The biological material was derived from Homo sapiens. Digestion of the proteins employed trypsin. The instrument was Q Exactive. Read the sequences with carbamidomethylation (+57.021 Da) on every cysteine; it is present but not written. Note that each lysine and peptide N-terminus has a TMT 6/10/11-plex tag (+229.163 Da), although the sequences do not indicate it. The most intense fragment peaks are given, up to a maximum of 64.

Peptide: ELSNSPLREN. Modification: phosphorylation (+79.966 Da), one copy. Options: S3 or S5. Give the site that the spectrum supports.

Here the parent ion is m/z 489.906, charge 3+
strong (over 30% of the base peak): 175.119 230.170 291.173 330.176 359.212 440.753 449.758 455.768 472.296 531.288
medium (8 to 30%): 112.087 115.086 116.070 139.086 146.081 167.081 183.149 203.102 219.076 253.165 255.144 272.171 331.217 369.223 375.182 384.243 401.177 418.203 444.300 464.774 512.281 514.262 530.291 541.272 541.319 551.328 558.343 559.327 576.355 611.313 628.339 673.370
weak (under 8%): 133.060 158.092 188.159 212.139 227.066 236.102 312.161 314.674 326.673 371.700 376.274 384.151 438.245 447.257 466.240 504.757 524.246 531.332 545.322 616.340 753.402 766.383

A fit to b3 at 559.327 and b4 at 673.370 is obtained with S5 and not with S3. The modification is on S5: ELSNS(+79.97)PLREN.

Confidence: 99%
Peak labels:
| m/z | ion |
|---|---|
| 133.060 | y1 |
| 418.203 | y3 |
| 531.288 | y4 |
| 628.339 | y5 |
| 314.674 | y5^2 |
| 359.212 | b1 |
| 472.296 | b2 |
| 559.327 | b3 |
| 673.370 | b4 |
| 401.177 | y3-NH3 |
| 514.262 | y4-NH3 |
| 611.313 | y5-NH3 |
| 541.319 | b3-H2O |
| 331.217 | a1 |
| 444.300 | a2 |
| 531.332 | a3 |
| 112.087 | immonium R-NH3 |
| 230.170 | intact tag |